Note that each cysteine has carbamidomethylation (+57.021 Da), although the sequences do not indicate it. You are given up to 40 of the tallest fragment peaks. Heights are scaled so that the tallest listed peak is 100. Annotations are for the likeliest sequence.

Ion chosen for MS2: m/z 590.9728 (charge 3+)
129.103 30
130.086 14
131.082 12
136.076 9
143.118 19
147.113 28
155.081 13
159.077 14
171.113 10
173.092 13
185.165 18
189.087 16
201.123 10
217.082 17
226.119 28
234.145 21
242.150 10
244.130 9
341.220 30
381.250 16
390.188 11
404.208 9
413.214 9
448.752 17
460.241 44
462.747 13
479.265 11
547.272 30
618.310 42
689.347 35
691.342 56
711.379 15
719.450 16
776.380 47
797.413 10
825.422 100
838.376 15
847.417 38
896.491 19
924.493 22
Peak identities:
m/z 147.113: y1
m/z 234.145: y2
m/z 460.241: y4
m/z 547.272: y5
m/z 618.310: y6
m/z 689.347: y7
m/z 776.380: y8
m/z 847.417: y9
m/z 711.379: b7
m/z 825.422: b9
m/z 413.214: b9++
m/z 924.493: b10
m/z 462.747: b10++
m/z 129.103: y1-H2O
m/z 130.086: y1-NH3
m/z 173.092: y3-H2O++
m/z 404.208: b9-H2O++
m/z 896.491: a10
m/z 131.082: internal AS-CO
m/z 143.118: internal VA-CO
m/z 159.077: internal AS
m/z 171.113: internal VA
m/z 189.087: internal ES-CO
m/z 217.082: internal ES
First choice: SPRAALDGGVASAASPESK
Confidence: very strong, 99%
Runners-up: none
PTMs: none
Molecular formula: C73H123N23O28
Calculated mass: 1769.8908 Da
Matched intensity: 69%
Source protein: Beta/gamma crystallin domain-containing protein 1 (CRYBG1, Q9Y4K1)
Organism: Homo sapiens
Precursor neutral mass: 1769.897 Da

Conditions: The analysed material came from Homo sapiens. Recorded for this sample: material: colorectal tissue, microdissected cells (FFPE); clinical group: adenoma. The protease here was trypsin. The spectra were recorded with HCD fragmentation.